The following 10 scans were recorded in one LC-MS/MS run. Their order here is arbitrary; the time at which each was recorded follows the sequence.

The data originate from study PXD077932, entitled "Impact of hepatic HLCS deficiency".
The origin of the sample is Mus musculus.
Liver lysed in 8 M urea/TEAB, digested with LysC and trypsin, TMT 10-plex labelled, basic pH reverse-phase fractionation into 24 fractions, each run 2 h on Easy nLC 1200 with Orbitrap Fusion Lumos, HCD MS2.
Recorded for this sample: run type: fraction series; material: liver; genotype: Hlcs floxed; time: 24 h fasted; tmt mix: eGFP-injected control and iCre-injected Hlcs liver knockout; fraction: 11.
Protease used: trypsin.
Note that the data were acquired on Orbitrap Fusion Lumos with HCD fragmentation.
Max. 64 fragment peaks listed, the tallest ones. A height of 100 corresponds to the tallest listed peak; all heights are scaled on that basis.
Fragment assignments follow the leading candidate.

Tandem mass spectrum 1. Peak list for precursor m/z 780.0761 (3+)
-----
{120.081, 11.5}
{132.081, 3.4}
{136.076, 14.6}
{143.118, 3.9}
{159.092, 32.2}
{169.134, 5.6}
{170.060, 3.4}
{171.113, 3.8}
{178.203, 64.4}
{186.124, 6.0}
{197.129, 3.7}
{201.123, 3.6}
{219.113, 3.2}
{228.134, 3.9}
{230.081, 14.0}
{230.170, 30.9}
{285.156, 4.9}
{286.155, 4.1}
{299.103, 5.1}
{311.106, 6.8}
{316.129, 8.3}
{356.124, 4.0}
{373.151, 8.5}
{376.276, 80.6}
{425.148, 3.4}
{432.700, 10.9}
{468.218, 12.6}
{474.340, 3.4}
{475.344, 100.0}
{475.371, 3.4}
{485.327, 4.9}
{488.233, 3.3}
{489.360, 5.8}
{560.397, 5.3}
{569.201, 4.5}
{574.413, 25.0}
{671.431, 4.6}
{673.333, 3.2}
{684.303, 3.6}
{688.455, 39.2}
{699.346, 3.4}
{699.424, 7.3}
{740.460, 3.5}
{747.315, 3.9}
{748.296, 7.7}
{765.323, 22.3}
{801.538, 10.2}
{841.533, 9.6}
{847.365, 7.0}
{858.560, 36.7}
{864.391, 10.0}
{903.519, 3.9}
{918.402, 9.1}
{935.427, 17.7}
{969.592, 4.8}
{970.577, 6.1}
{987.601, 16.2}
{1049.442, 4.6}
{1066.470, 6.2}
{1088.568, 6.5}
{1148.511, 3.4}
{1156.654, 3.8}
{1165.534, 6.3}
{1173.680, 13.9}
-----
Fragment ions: 376.276 (y1 +K(tmt)); 475.344 (y2 +V); 574.413 (y3 +V); 688.455 (y4 +N); 801.538 (y5 +L); 858.560 (y6 +G); 987.601 (y7 +E); 1173.680 (y8 +W); 311.106 (b2 +YM(ox)); 425.148 (b3 +N); 569.201 (b5 +SG); 765.323 (b7 +PV); 864.391 (b8 +V); 935.427 (b9 +A); 1066.470 (b10 +M); 1165.534 (b11 +V); 671.431 (y4-NH3); 841.533 (y6-NH3); 969.592 (y7-H2O); 970.577 (y7-NH3); 1156.654 (y8-NH3); 747.315 (b7-H2O); 748.296 (b7-NH3); 847.365 (b8-NH3); 918.402 (b9-NH3); 1049.442 (b10-NH3); 1148.511 (b11-NH3); 143.118 (internal-VA-CO); 169.134 (internal-PV-CO); 171.113 (internal-VA); 197.129 (internal-PV); 228.134 (internal-LN); 285.156 (internal-GLN); 286.155 (internal-VW); 316.129 (internal-WE); 373.151 (internal-WEG); 488.233 (internal-AMVW); 136.076 (imm(Y)); 159.092 (imm(W)); 230.170 (intact tag)
Leading candidate: YM(ox)NSGPVVAMVWEGLNVVK(tmt)
Posterior probability: 0.99
RT: 76.3 min

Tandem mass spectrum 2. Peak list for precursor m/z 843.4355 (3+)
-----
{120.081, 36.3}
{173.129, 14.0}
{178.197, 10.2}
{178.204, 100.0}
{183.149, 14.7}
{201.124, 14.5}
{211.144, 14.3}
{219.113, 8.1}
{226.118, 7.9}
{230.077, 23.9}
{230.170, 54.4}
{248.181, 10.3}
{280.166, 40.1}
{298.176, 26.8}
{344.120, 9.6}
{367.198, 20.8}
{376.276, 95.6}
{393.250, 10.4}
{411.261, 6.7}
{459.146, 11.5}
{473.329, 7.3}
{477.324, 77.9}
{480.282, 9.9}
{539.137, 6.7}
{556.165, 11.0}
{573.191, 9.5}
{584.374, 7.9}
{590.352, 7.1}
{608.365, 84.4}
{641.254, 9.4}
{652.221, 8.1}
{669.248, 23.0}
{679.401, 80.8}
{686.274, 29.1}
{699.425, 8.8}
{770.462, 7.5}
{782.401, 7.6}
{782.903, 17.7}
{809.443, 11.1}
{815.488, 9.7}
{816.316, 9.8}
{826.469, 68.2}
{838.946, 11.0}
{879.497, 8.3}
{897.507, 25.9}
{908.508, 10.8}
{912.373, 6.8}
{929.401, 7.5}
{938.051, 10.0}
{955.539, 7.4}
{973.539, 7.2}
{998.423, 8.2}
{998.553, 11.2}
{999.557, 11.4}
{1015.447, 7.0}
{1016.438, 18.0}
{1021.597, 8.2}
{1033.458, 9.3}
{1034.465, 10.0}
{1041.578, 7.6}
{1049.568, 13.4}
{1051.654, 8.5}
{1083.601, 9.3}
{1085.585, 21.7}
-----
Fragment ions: 376.276 (y1 +K(tmt)); 477.324 (y2 +T); 608.365 (y3 +M); 679.401 (y4 +A); 826.469 (y5 +F); 897.507 (y6 +A); 998.553 (y7 +T); 1085.585 (y8 +S); 230.077 (b2 +ND); 344.120 (b3 +N); 459.146 (b4 +D); 573.191 (b5 +N); 686.274 (b6 +I); 1033.458 (b9 +FLS); 590.352 (y3-H2O); 809.443 (y5-NH3); 879.497 (y6-H2O); 556.165 (b5-NH3); 669.248 (b6-NH3); 816.316 (b7-NH3); 929.401 (b8-NH3); 1015.447 (b9-H2O); 1016.438 (b9-NH3); 173.129 (internal-LS-CO); 183.149 (internal-PL-CO); 201.124 (internal-LS); 211.144 (internal-PL); 219.113 (internal-AF); 280.166 (internal-LSP-H2O); 298.176 (internal-LSP); 411.261 (internal-LSPL); 120.081 (imm(F)); 230.170 (intact tag); 999.557 (y7 13C); 1034.465 (b9 13C)
Leading candidate: NDNDNIFLSPLSISTAFAMTK(tmt)
Posterior probability: 0.99
RT: 79.9 min

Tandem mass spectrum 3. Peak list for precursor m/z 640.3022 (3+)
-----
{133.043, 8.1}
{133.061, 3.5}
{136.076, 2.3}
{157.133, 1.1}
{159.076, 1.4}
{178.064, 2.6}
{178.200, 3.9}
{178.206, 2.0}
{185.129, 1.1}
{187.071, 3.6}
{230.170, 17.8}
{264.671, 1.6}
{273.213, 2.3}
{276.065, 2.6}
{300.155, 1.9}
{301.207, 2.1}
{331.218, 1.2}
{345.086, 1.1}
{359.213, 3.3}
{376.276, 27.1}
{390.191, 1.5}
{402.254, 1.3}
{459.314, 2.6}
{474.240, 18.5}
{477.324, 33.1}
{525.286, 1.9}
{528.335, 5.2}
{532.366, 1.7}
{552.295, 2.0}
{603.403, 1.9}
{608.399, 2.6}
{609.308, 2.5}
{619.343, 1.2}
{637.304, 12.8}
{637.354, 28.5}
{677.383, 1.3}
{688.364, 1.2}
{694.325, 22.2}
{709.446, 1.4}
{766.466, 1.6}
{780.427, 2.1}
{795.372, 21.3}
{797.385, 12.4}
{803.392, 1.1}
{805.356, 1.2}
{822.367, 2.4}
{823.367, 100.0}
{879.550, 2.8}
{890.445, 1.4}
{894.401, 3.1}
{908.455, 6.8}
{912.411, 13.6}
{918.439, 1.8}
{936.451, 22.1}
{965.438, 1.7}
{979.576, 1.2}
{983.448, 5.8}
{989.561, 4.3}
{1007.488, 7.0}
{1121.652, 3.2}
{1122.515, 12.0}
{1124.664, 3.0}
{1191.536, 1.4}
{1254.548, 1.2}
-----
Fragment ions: 376.276 (y1 +K(tmt)); 477.324 (y2 +T); 637.354 (y3 +C(cam)); 797.385 (y4 +C(cam)); 912.411 (y5 +D); 983.448 (y6 +A); 359.213 (b1 +(tmt)-E); 474.240 (b2 +N(deam)); 637.304 (b3 +Y); 694.325 (b4 +G); 823.367 (b5 +E); 936.451 (b6 +L); 1007.488 (b7 +A); 1122.515 (b8 +D); 459.314 (y2-H2O); 619.343 (y3-H2O); 390.191 (y4-H2O++); 894.401 (y5-H2O); 965.438 (y6-H2O); 805.356 (b5-H2O); 918.439 (b6-H2O); 331.218 (a1); 609.308 (a3); 795.372 (a5); 908.455 (a6); 157.133 (internal-LA-CO); 159.076 (internal-GE-CO); 185.129 (internal-LA); 187.071 (internal-GE); 276.065 (internal-DC(cam)); 300.155 (internal-GEL); 133.043 (imm(C(cam))); 136.076 (imm(Y)); 230.170 (intact tag)
Leading candidate: (tmt)-EN(deam)YGELADC(cam)C(cam)TK(tmt)
Posterior probability: 0.99
RT: 48.8 min

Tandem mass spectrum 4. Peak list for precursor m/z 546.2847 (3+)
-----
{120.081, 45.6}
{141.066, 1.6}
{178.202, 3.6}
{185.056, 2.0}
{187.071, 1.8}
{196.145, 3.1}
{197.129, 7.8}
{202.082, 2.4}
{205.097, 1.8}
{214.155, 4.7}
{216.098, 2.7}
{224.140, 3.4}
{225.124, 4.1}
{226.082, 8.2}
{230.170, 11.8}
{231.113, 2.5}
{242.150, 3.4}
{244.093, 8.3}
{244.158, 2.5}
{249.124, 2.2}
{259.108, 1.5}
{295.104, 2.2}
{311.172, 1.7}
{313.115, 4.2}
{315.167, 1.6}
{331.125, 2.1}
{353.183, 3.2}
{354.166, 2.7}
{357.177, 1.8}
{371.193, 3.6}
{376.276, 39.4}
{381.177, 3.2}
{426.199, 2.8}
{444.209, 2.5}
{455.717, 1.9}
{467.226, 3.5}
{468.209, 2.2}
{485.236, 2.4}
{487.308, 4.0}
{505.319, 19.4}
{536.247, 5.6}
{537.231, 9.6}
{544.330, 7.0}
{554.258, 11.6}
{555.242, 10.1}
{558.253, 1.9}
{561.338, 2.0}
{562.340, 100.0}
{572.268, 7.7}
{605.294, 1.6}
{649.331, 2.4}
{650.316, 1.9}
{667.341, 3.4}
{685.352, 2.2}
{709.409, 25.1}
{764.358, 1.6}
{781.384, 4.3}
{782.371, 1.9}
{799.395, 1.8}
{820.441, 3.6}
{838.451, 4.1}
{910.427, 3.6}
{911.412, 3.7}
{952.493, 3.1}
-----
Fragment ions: 376.276 (y1 +K(tmt)); 505.319 (y2 +E); 562.340 (y3 +G); 709.409 (y4 +F); 838.451 (y5 +E); 952.493 (y6 +N); 242.150 (b2 +QL); 371.193 (b3 +E); 485.236 (b4 +N); 572.268 (b5 +S); 685.352 (b6 +L); 799.395 (b7 +N); 487.308 (y2-H2O); 244.158 (y2-H2O++); 544.330 (y3-H2O); 820.441 (y5-H2O); 224.140 (b2-H2O); 225.124 (b2-NH3); 353.183 (b3-H2O); 354.166 (b3-NH3); 467.226 (b4-H2O); 468.209 (b4-NH3); 554.258 (b5-H2O); 555.242 (b5-NH3); 667.341 (b6-H2O); 781.384 (b7-H2O); 782.371 (b7-NH3); 910.427 (b8-H2O); 911.412 (b8-NH3); 214.155 (a2); 187.071 (internal-GE); 202.082 (internal-NS); 205.097 (internal-FG); 216.098 (internal-EN-CO); 226.082 (internal-EN-H2O); 244.093 (internal-EN); 313.115 (internal-ENS-H2O); 315.167 (internal-NSL); 331.125 (internal-ENS); 357.177 (internal-LEN); 444.209 (internal-LENS); 120.081 (imm(F)); 230.170 (intact tag)
Leading candidate: QLENSLNEFGEK(tmt)
Posterior probability: 0.99
RT: 52.7 min

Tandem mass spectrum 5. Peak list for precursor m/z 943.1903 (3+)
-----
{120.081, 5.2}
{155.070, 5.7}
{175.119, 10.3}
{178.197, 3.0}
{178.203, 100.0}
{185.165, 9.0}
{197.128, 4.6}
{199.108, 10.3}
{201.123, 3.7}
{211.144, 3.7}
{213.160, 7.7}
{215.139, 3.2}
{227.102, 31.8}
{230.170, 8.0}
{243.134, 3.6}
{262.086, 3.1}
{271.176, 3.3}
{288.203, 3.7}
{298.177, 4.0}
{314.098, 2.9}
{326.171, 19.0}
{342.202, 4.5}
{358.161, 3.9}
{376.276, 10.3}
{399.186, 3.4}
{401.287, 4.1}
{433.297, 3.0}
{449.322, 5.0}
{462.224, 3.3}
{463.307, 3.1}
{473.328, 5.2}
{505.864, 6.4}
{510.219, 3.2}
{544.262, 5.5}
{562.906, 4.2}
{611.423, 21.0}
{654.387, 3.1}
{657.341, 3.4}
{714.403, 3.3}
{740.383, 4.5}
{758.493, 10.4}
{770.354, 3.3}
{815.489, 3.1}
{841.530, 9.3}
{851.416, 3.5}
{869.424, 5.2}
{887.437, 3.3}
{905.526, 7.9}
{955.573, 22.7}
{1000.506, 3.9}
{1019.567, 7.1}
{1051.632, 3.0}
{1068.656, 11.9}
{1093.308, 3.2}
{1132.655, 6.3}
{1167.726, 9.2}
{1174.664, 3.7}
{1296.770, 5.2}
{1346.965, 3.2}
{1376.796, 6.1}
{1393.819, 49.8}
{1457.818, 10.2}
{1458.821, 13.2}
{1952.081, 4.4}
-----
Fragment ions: 175.119 (y1 +R); 288.203 (y2 +L); 401.287 (y3 +L); 611.423 (y5 +PI); 758.493 (y6 +F); 905.526 (y7 +M(ox)); 1019.567 (y8 +N); 1132.655 (y9 +L); 1457.818 (y12 +PEV); 213.160 (b2 +VL); 342.202 (b3 +E); 544.262 (b5 +DS); 657.341 (b6 +L); 887.437 (b8 +TE); 271.176 (y2-NH3); 841.530 (y7-CH4SO); 955.573 (y8-CH4SO); 1068.656 (y9-CH4SO); 1167.726 (y10-CH4SO); 1296.770 (y11-CH4SO); 1393.819 (y12-CH4SO); 740.383 (b7-H2O); 869.424 (b8-H2O); 185.165 (a2); 326.171 (internal-PEV); 358.161 (internal-LED); 120.081 (imm(F)); 1458.821 (y12 13C)
Leading candidate: VLEDSLTEISGLIPEVLNM(ox)FPILLR
Posterior probability: 0.99
RT: 82.1 min

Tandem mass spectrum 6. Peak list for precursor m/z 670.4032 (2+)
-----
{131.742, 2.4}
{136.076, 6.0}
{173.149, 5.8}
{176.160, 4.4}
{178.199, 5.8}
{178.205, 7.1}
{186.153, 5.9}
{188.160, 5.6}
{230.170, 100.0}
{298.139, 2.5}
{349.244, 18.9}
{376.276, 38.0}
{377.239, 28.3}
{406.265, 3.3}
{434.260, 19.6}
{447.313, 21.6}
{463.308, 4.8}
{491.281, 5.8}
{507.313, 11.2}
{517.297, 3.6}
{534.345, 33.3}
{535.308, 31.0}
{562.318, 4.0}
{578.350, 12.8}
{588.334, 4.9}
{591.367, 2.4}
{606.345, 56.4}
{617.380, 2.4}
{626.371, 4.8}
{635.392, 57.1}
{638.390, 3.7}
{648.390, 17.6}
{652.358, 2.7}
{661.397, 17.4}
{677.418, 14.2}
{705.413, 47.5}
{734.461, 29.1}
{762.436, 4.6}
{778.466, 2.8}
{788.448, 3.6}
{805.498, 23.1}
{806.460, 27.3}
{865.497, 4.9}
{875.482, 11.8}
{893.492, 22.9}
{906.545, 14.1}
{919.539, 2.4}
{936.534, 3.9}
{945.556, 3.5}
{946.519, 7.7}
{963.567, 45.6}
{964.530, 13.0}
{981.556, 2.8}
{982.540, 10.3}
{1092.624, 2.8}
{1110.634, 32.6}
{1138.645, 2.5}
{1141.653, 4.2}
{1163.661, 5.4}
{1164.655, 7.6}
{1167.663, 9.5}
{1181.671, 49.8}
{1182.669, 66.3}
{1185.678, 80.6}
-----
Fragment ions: 376.276 (y1 +K(tmt)); 447.313 (y2 +A); 534.345 (y3 +S); 635.392 (y4 +T); 734.461 (y5 +V); 805.498 (y6 +A); 906.545 (y7 +T); 963.567 (y8 +G); 377.239 (b1 +(tmt)-F); 434.260 (b2 +G); 535.308 (b3 +T); 606.345 (b4 +A); 705.413 (b5 +V); 806.460 (b6 +T); 893.492 (b7 +S); 964.530 (b8 +A); 617.380 (y4-H2O); 945.556 (y8-H2O); 517.297 (b3-H2O); 588.334 (b4-H2O); 788.448 (b6-H2O); 875.482 (b7-H2O); 946.519 (b8-H2O); 349.244 (a1); 406.265 (a2); 507.313 (a3); 578.350 (a4); 677.418 (a5); 778.466 (a6); 865.497 (a7); 936.534 (a8); 661.397 (precursor-H2O++); 230.170 (intact tag)
Leading candidate: (tmt)-FGTAVTSAK(tmt)
Posterior probability: 0.99
RT: 46.2 min

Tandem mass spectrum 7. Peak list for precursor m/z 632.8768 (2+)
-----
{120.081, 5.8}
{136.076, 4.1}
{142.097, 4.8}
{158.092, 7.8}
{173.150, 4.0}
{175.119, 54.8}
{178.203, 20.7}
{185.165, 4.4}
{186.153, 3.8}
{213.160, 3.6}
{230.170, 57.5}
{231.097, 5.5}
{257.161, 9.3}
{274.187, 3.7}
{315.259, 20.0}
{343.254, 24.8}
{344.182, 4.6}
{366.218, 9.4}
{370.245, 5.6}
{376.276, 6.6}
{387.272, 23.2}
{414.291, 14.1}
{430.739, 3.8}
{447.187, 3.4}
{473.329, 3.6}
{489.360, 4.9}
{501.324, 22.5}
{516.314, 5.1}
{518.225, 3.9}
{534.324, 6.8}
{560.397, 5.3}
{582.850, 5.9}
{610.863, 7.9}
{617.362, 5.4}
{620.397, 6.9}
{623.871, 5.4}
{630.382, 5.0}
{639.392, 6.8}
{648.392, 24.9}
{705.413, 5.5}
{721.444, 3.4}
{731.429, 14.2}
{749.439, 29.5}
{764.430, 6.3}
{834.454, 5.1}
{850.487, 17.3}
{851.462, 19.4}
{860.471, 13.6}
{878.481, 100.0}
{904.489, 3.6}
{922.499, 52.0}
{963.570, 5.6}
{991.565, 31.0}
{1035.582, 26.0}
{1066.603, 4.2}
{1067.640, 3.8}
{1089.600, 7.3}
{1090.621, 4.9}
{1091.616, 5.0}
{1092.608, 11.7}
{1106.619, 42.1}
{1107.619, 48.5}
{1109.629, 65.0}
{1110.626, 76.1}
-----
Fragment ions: 175.119 (y1 +R); 274.187 (y2 +V); 387.272 (y3 +L); 516.314 (y4 +E); 617.362 (y5 +T); 764.430 (y6 +F); 851.462 (y7 +S); 922.499 (y8 +A); 343.254 (b1 +(tmt)-L); 414.291 (b2 +A); 501.324 (b3 +S); 648.392 (b4 +F); 749.439 (b5 +T); 878.481 (b6 +E); 991.565 (b7 +L); 158.092 (y1-NH3); 257.161 (y2-NH3); 370.245 (y3-NH3); 904.489 (y8-H2O); 630.382 (b4-H2O); 731.429 (b5-H2O); 860.471 (b6-H2O); 315.259 (a1); 473.329 (a3); 620.397 (a4); 721.444 (a5); 850.487 (a6); 963.570 (a7); 623.871 (precursor-H2O++); 185.165 (internal-LV-CO); 213.160 (internal-LV); 231.097 (internal-TE); 344.182 (internal-TEL); 120.081 (imm(F)); 230.170 (intact tag)
Leading candidate: (tmt)-LASFTELVR
Posterior probability: 0.99
RT: 65.2 min

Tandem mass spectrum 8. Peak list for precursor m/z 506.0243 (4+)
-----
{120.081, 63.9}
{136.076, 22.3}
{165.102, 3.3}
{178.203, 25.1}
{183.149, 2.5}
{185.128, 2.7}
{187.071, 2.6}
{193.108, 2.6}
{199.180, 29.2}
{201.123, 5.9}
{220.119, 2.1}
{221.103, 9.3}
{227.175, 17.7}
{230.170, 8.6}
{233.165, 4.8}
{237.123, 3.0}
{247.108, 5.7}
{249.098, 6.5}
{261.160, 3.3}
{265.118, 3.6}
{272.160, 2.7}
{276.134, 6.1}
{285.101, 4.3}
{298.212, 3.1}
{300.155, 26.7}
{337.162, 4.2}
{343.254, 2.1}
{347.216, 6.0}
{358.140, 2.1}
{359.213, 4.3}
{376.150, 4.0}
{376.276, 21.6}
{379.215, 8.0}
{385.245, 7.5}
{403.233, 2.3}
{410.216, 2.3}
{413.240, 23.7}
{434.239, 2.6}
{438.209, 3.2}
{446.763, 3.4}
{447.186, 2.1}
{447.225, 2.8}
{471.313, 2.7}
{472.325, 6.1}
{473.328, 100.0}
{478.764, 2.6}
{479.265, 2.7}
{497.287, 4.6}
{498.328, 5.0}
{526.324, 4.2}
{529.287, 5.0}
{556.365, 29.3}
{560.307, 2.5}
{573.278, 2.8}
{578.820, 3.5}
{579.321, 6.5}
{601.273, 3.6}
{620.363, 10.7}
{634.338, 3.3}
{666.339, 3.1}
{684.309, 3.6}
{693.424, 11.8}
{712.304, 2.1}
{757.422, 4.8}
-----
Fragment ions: 376.276 (y1 +K(tmt)); 473.328 (y2 +P); 620.363 (y3 +M(ox)); 757.422 (y4 +H); 379.215 (y4++); 478.764 (y6++ +AQ); 529.287 (y7++ +T); 227.175 (b2 +II); 298.212 (b3 +A); 413.240 (b4 +D); 526.324 (b5 +I); 556.365 (y3-CH4SO); 693.424 (y4-CH4SO); 347.216 (y4-CH4SO++); 446.763 (y6-CH4SO++); 497.287 (y7-CH4SO++); 666.339 (y9-NH3++); 199.180 (a2); 385.245 (a4); 498.328 (a5); 185.128 (internal-IA); 187.071 (internal-AD); 233.165 (internal-IF-CO); 237.123 (internal-YT-CO); 247.108 (internal-YT-H2O); 261.160 (internal-IF); 265.118 (internal-YT); 276.134 (internal-FQ); 285.101 (internal-HM(ox)); 300.155 (internal-IAD); 337.162 (internal-AQH); 438.209 (internal-TAQH); 447.225 (internal-ADIF); 120.081 (imm(F)); 136.076 (imm(Y)); 230.170 (intact tag); 479.265 (y6++ 13C)
Leading candidate: IIADIFQYTAQHM(ox)PK(tmt)
Posterior probability: 0.99
RT: 59.9 min

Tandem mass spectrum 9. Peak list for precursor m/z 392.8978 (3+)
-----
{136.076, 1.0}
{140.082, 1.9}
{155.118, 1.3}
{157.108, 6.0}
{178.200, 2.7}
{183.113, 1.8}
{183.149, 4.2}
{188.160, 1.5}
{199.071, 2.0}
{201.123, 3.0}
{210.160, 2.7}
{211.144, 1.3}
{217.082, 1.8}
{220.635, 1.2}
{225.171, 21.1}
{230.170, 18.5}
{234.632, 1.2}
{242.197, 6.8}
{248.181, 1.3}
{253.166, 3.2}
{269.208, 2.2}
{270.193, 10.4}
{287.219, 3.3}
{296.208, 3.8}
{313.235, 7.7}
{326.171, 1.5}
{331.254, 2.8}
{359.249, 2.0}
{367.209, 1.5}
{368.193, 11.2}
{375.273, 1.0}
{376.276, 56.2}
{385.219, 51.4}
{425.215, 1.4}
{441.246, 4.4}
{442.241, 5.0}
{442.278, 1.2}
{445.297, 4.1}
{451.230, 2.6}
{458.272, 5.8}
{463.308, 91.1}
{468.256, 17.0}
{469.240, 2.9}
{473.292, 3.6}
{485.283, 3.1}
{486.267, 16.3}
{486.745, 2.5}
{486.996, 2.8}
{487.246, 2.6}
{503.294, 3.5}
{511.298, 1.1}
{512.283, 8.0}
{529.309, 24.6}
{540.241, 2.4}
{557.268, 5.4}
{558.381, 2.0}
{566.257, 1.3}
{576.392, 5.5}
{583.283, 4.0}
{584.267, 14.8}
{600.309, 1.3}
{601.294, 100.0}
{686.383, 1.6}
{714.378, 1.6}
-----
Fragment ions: 376.276 (y1 +K(tmt)); 463.308 (y2 +S); 576.392 (y3 +L); 270.193 (b2 +RI); 385.219 (b3 +D); 486.267 (b4 +T); 601.294 (b5 +D); 714.378 (b6 +L); 359.249 (y1-NH3); 445.297 (y2-H2O); 558.381 (y3-H2O); 253.166 (b2-NH3); 367.209 (b3-H2O); 368.193 (b3-NH3); 468.256 (b4-H2O); 469.240 (b4-NH3); 234.632 (b4-H2O++); 583.283 (b5-H2O); 584.267 (b5-NH3); 242.197 (a2); 458.272 (a4); 686.383 (a6); 183.113 (internal-LS-H2O); 199.071 (internal-DT-H2O); 201.123 (internal-LS); 217.082 (internal-DT); 230.170 (intact tag)
Leading candidate: RIDTDLSK(tmt)
Posterior probability: 0.99
RT: 29.0 min

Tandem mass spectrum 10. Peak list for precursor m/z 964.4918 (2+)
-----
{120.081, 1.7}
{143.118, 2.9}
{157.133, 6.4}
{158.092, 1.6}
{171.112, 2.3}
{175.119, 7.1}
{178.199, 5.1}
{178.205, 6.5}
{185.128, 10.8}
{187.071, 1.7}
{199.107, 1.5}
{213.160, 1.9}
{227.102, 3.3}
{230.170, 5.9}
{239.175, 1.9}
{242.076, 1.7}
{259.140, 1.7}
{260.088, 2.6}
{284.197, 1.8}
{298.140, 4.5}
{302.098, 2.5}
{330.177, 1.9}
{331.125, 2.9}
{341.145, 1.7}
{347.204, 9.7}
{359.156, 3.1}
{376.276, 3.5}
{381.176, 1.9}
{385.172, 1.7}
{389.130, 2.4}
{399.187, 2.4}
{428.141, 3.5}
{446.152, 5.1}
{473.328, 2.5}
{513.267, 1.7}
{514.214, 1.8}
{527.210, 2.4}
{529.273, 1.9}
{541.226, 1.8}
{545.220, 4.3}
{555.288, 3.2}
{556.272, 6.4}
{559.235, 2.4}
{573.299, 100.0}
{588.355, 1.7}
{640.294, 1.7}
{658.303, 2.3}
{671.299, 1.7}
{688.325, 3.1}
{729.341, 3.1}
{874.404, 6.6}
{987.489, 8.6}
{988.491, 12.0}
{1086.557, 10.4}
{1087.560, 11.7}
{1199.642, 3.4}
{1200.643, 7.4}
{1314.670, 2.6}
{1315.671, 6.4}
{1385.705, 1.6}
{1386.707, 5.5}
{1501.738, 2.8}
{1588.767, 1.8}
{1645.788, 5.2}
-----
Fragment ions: 175.119 (y1 +R); 347.204 (y3 +AT); 573.299 (y5 +PE); 688.325 (y6 +D); 874.404 (y7 +W); 987.489 (y8 +I); 1086.557 (y9 +V); 1199.642 (y10 +I); 1314.670 (y11 +D); 1385.705 (y12 +A); 185.128 (b2 +IA); 284.197 (b3 +V); 729.341 (b8); 158.092 (y1-NH3); 259.140 (y2-NH3); 330.177 (y3-NH3); 555.288 (y5-H2O); 556.272 (y5-NH3); 671.299 (y6-NH3); 157.133 (a2); 143.118 (internal-AV-CO); 171.112 (internal-AV); 187.071 (internal-DA); 199.107 (internal-PE-CO); 213.160 (internal-IV); 227.102 (internal-PE); 242.076 (internal-GSD-H2O); 260.088 (internal-GSD); 298.140 (internal-PEA); 302.098 (internal-DAD); 331.125 (internal-GSDA); 359.156 (internal-VGSD); 389.130 (internal-SDAD); 399.187 (internal-PEAT); 1087.560 (y9 13C)
Leading candidate: IAVGSDADIVIWDPEATR
Posterior probability: 0.99
RT: 65.3 min